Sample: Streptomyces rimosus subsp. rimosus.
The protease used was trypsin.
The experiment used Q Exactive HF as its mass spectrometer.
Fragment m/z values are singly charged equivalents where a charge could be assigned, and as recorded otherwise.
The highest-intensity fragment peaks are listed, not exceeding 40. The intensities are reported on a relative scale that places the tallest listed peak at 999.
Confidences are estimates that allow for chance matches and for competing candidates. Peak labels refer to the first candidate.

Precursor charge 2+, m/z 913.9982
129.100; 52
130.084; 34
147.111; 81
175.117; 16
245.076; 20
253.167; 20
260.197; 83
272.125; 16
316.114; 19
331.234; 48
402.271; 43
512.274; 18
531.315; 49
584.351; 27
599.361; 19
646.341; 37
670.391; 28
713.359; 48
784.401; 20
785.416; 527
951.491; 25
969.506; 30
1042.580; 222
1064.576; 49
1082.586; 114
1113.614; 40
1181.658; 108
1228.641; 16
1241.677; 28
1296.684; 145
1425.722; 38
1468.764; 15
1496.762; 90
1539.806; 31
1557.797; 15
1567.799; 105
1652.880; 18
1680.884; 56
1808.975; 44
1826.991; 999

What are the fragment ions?
147.111  y1
260.197  y2
331.234  y3
402.271  y4
531.315  y5
646.341  y6
1042.580  y10
1228.641  y12
1557.797  y15
670.391  b6
785.416  b7
969.506  b9
1082.586  b10
1181.658  b11
1296.684  b12
1425.722  b13
713.359  b13²⁺
1496.762  b14
1567.799  b15
784.401  b15²⁺
1680.884  b16
130.084  y1-NH3
1539.806  y15-H2O
253.167  b2-NH3
951.491  b9-H2O
1064.576  b10-H2O
1468.764  a14
1652.880  a16
1826.991  prec
245.076  int(DE)
272.125  int(EAA)
316.114  int(DEA)
512.274  int(PSLVD)

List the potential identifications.
LRTEVADPSLVDEAALK
ID confidence: 99%

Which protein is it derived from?
PTS system glucose-specific EIICB component (ptsG2, A0ABY3Z5J3), residues 28 to 44.

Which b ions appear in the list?
b6, b7, b9, b10, b11, b12, b13, b14, b15 and b16.